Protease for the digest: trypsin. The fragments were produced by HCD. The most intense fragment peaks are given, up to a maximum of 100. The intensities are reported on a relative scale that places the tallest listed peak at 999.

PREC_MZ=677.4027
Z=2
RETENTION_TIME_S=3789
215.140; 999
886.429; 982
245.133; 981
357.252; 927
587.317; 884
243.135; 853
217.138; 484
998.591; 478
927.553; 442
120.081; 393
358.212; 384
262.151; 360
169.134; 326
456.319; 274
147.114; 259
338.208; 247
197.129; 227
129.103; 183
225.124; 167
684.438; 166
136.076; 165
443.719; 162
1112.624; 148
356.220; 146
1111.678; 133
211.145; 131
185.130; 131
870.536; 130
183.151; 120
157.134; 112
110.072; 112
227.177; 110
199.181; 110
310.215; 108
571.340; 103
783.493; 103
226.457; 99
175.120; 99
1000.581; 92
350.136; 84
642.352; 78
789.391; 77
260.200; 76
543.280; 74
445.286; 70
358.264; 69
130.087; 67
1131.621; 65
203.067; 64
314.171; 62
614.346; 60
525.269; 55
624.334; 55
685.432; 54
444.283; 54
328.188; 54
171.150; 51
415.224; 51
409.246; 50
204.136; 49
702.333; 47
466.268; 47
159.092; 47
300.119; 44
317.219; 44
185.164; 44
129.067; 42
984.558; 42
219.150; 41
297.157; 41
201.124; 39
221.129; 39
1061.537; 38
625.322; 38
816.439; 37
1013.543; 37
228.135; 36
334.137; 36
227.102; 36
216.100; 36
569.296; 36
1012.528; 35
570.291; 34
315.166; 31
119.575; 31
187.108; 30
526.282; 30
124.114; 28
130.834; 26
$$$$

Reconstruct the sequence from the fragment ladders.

Converting the precursor at m/z 677.4027 (2+) to neutral mass gives 1352.791 Da.

For the y series, read from the C-terminus and start from water plus a proton (19.018):
y1 147.114: +128.096 = K
y2 260.200: +113.086 = L/I
y3 357.252: +97.052 = P
y4 456.319: +99.067 = V
y5 571.340: +115.021 = D
y6 684.438: +113.098 = L/I
y7 783.493: +99.055 = V
y8 870.536: +87.043 = S
y9 927.553: +57.017 = G
y10 998.591: +71.038 = A
y11 1111.678: +113.087 = L/I
What is left from the last y ion to MH+: 242.12 = a gap consistent with E + L/I, or K + N, or N + Q

The b-ion series, read from the N-terminus, with a start of 1.007 (one proton):
b2 243.135: +242.128 = a gap consistent with E + L/I, or K + N
b3 356.220: +113.085 = L/I

Reading, N- to C-terminus: <gap 242.128>LAGSVLDVPLK (unresolved stretches are given as masses). Read L as L or I.

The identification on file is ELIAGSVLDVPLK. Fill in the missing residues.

242.128 = EL (calculated 242.127)
The whole peptide comes to 1352.792 Da, against 1352.791 measured.

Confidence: secure
Assigned peaks: 129.10 -> y(1)-H2O, 130.09 -> y(1)-NH3, 147.11 -> y(1), 215.14 -> a(2), 216.10 -> AGS internal, 225.12 -> b(2)-H2O, 243.14 -> b(2), 260.20 -> y(2), 310.22 -> VPL internal, 315.17 -> AGSV internal, 328.19 -> VLD internal, 338.21 -> b(3)-H2O, 356.22 -> b(3), 357.25 -> y(3), 409.25 -> b(4)-H2O, 415.22 -> SVLD internal, 456.32 -> y(4), 466.27 -> b(5)-H2O, 571.34 -> y(5), 684.44 -> y(6), 783.49 -> y(7), 870.54 -> y(8), 927.55 -> y(9), 998.59 -> y(10), 1111.68 -> y(11)